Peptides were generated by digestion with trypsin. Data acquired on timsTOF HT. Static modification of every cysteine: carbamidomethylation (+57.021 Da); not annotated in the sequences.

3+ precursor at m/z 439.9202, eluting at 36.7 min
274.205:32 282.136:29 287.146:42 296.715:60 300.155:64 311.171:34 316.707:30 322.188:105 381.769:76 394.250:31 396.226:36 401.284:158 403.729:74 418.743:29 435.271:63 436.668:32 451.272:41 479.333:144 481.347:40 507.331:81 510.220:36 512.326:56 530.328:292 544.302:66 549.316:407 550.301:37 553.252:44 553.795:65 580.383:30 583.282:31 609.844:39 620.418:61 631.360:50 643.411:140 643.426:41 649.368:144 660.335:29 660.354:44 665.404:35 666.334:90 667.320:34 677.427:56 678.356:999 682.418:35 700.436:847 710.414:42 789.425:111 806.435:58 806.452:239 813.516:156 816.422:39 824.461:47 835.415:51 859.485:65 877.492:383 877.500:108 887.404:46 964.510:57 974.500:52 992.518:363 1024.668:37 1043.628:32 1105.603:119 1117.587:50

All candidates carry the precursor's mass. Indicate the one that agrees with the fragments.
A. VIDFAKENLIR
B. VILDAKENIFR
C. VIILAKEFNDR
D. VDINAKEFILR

The peptide is VILDAKENIFR (B).

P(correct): 99%
Fragment assignments: internal LDA 300.155, y2 322.188, y6++ 403.729, y3 435.271, y9-H2O++ 544.302, y4 549.316, y10++ 609.844, y5-H2O 660.354, y5 678.356, y6-NH3 789.425, y6 806.452, y7-H2O 859.485, y7 877.492, y8-H2O 974.500, y8 992.518, y9 1105.603